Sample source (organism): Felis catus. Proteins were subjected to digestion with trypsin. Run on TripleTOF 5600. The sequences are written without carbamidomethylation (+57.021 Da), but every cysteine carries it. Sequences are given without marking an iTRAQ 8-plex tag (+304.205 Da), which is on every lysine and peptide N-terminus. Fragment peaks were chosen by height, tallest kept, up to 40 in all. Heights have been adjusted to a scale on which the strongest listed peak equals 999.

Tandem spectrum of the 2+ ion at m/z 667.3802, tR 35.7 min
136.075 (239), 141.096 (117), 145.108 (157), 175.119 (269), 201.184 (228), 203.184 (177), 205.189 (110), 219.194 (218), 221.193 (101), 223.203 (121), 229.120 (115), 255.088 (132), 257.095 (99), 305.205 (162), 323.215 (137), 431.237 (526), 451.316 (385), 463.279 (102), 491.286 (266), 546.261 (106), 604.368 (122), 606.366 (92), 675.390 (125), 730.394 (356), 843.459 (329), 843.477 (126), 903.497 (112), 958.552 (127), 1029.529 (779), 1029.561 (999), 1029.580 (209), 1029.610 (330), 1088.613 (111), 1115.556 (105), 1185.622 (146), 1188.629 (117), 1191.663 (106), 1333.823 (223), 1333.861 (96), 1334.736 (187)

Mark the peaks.
- y1, 175.119
- y4, 431.237
- b1, 491.286
- y5, 546.261
- b2, 604.368
- y7, 730.394
- y8, 843.477
- b7, 1088.613

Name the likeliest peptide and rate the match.
WLAIDANAR [almost certain]

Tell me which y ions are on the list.
y1, y4, y5, y7 and y8.

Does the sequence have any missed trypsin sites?
No.

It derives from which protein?
Importin N-terminal domain-containing protein (KPNB1, A0ABI7XTL7), residues 80 to 88.